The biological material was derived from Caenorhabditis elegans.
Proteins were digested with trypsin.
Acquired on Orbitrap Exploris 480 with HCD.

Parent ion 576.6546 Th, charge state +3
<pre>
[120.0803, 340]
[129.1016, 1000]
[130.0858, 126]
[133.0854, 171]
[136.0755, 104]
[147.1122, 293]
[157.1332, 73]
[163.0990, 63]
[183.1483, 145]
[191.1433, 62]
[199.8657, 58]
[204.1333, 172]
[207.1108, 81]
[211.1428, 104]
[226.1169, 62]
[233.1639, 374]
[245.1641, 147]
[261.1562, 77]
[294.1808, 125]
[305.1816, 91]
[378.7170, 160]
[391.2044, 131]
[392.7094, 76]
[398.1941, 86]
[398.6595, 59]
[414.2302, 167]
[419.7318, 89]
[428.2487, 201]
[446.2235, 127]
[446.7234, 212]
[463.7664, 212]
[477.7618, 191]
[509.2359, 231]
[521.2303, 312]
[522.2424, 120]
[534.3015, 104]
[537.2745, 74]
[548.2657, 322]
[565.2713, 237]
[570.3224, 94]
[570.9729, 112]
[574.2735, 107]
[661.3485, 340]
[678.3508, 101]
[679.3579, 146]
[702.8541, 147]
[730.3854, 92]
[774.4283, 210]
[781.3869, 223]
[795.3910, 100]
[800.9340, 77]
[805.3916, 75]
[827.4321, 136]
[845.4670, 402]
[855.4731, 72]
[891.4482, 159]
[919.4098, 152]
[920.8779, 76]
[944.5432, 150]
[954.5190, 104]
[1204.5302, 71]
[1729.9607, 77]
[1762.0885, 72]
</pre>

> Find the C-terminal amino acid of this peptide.
K (lysine).

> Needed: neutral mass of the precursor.
Computed: 1726.942 Da. Method: (m/z − 1.00728) × 3.

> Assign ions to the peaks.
{"147.1122": "y1", "204.1333": "y2", "548.2657": "y5", "661.3485": "y6", "774.4283": "y7", "845.4670": "y8", "944.5432": "y9", "574.2735": "b5", "392.7094": "b7++", "954.5190": "b9", "477.7618": "b9++", "534.3015": "b10++", "129.1016": "y1-H2O", "130.0858": "y1-NH3", "378.7170": "y7-H2O++", "414.2302": "y8-H2O++", "463.7664": "y9-H2O++", "226.1169": "b2-H2O", "570.9729": "p-NH3+++"}

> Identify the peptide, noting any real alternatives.
KDSDKPIVAILTNEGK (99%)

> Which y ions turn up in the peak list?
y1, y2, y5, y6, y7, y8 and y9.

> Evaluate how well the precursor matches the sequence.
The calculated m/z equals 576.6561; accordingly, the error equals -2.6 ppm.

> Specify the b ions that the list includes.
b5, b7, b9 and b10.